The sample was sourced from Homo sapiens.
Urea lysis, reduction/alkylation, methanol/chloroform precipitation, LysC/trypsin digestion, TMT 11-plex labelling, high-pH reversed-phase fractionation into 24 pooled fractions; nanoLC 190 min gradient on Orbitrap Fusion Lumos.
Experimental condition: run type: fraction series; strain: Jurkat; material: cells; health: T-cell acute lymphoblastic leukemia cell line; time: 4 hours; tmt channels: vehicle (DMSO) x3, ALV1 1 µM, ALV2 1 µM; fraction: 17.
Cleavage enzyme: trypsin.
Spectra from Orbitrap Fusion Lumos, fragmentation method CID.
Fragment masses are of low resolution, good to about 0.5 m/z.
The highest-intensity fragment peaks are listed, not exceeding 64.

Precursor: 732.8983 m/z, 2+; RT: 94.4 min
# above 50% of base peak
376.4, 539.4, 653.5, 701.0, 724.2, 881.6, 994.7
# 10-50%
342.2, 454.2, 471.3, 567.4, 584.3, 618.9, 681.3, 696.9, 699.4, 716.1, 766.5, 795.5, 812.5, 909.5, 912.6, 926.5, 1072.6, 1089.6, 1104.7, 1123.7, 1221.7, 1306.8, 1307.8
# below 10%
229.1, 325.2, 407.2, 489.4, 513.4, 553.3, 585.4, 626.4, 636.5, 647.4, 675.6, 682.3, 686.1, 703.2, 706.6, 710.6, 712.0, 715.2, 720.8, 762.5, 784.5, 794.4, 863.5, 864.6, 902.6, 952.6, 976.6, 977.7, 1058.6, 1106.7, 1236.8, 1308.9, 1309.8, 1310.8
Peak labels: 376.4 = y1+ | 539.4 = y2+ | 653.5 = y3+ | 766.5 = y4+ | 881.6 = y5+ | 994.7 = y6+ | 1123.7 = y7+ | 1236.8 = y8+ | 618.9 = y8++ | 229.1 = b2+ | 342.2 = b3+ | 471.3 = b4+ | 584.3 = b5+ | 699.4 = b6+ | 812.5 = b7+ | 926.5 = b8+ | 1089.6 = b9+ | 636.5 = y3-NH3+ | 976.6 = y6-H2O+ | 1106.7 = y7-NH3+ | 325.2 = b3-NH3+ | 454.2 = b4-NH3+ | 567.4 = b5-NH3+ | 681.3 = b6-H2O+ | 794.4 = b7-H2O+ | 795.5 = b7-NH3+ | 909.5 = b8-NH3+ | 1072.6 = b9-NH3+ | 784.5 = a7+ | 724.2 = parent-H2O++ | 585.4 = b5+ M+1
Peptide call: NNLEIDLNYK(tmt) - 0.99
Modifications: a TMT 6/10/11-plex tag on K10
Molecular formula: C62[13C]4H106N15[15N]O21
Calculated mass: 1463.7823 Da
Matched intensity: 71%
Bonds covered: 8 of 9
From protein: Rho-associated protein kinase 1 (ROCK1, Q13464)
Organism: Homo sapiens
Observed mass: 1463.782 Da